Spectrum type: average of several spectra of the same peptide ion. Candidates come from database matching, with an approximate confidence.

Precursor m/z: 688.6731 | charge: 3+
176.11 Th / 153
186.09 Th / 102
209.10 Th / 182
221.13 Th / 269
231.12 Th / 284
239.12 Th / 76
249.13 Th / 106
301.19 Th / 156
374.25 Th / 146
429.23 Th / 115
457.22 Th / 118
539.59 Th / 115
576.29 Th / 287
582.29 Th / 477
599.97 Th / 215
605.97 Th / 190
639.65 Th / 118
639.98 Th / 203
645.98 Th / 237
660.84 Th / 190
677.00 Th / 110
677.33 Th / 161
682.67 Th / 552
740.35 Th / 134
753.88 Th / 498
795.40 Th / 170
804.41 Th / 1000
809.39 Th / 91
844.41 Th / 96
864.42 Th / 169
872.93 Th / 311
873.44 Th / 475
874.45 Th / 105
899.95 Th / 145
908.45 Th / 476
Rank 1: FTAHTWYRQPSEADRAK (very likely)
Calculated mass: 2062.9973 Da
Explained intensity: 77%
Cleavages seen: 8 of 16
Annotated peaks:
internal AH: 209.10
a2: 221.13
b2-H2O: 231.12
internal HT: 239.12
b2: 249.13
y3: 374.25
a4: 429.23
b4: 457.22
y14^3+: 582.29
y15^3+: 605.97
y16^3+: 639.65
y16^3+ isotope: 639.98
y11^2+: 660.84
precursor-H2O^3+: 682.67
y12^2+: 753.88
y13-H2O^2+: 795.40
y13^2+: 804.41
y14-NH3^2+: 864.42
y14^2+: 872.93
y8: 873.44
y8 isotope: 874.45
y15-NH3^2+: 899.95
y15^2+: 908.45

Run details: Species of origin: Escherichia coli. Fragmentation type: HCD.